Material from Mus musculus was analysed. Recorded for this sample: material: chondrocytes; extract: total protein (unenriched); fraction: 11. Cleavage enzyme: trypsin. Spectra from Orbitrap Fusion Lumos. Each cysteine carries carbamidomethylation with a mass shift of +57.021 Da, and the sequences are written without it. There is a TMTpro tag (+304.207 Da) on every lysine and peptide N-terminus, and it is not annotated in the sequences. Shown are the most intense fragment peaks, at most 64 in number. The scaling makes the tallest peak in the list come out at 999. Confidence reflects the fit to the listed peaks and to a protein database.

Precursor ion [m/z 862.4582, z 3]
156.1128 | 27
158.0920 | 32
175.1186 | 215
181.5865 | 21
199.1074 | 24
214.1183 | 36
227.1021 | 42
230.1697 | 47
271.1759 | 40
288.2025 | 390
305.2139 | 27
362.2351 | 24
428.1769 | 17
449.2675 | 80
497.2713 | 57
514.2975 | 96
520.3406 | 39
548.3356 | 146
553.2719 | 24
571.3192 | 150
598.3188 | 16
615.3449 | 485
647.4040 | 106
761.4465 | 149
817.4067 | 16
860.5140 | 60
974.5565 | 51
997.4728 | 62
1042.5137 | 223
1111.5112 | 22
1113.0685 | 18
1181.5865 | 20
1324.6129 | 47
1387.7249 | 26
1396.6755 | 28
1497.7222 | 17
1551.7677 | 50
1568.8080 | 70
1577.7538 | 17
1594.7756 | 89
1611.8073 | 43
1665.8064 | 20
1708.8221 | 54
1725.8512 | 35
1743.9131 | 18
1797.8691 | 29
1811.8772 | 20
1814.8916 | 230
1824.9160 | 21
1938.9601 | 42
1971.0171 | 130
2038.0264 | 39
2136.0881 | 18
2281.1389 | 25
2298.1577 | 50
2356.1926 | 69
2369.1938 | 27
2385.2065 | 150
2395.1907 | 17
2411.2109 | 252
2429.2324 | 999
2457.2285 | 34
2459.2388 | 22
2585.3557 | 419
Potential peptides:
1. GSVVNVNPTNTRPQSDTPEIR, firm, 99%
Mods: only the fixed ones; Molecular formula: C102[13C]7H182N32[15N]2O38; Calculated mass: 2584.3530 Da; Bonds covered: 13 of 20; Neutral mass: 2584.353 Da; Order not fixed by the main ion series: P8-R12, P13-Q14, S15-D16, P18-E19
Fragment assignments: {"y1": 175.1186, "y2": 288.2025, "y4": 514.2975, "y5": 615.3449, "y7": 817.4067, "y9": 1042.5137, "y14": 1611.8073, "y15": 1725.8512, "y16": 1824.9160, "y17": 1938.9601, "y18": 2038.0264, "b1": 362.2351, "b2": 449.2675, "b3": 548.3356, "b4": 647.4040, "b5": 761.4465, "b6": 860.5140, "b7": 974.5565, "b16": 1971.0171, "b19": 2298.1577, "y1-NH3": 158.0920, "y2-NH3": 271.1759, "y4-NH3": 497.2713, "y5-NH3": 598.3188, "y10-NH3": 1181.5865, "y12-NH3": 1396.6755, "y13-NH3": 1497.7222, "y14-NH3": 1594.7756, "y15-NH3": 1708.8221, "b19-NH3": 2281.1389, "a3": 520.3406, "p": 2585.3557, "internal PT": 199.1074, "internal VN": 214.1183, "internal PE": 227.1021, "internal PQSD": 428.1769, "whole tag": 305.2139}